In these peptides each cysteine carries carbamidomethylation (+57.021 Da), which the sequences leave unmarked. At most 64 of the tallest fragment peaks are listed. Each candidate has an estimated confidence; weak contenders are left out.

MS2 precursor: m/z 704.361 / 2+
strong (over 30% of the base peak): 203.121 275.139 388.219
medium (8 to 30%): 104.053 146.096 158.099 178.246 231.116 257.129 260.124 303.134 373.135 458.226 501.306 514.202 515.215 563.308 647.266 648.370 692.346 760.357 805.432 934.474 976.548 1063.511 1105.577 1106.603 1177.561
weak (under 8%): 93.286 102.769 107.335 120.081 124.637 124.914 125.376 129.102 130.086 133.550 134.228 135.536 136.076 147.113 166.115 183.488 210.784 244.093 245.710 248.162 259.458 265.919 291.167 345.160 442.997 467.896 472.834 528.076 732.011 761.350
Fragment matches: 120.08 -> F immonium, 129.10 -> y1-H2O, 130.09 -> y1-NH3, 147.11 -> y1, 275.14 -> a2, 291.17 -> y3, 303.13 -> b2, 388.22 -> y4, 458.23 -> int(ETNL), 501.31 -> y5, 515.22 -> b4-H2O, 647.27 -> b5, 648.37 -> y6, 760.36 -> b6, 976.55 -> y9, 1105.58 -> y10
Potential peptides:
* [+26.0157]-EFETNLFIPGSK	0.90
Modifications: an acetaldehyde adduct on the N-terminus
Monoisotopic mass: 1406.7082 Da
Intensity explained: 45%
Bonds covered: 8 of 11
From protein: succinate dehydrogenase (sdhA, A0A0S3UKA6)
Location: 556-567
Neutral mass: 1406.707 Da

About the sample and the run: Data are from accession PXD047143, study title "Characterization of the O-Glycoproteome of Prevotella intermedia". This one is from Prevotella intermedia ATCC 25611 = DSM 20706. Enzymatic digestion was performed using trypsin. Mass spectrometer: Orbitrap Fusion Lumos.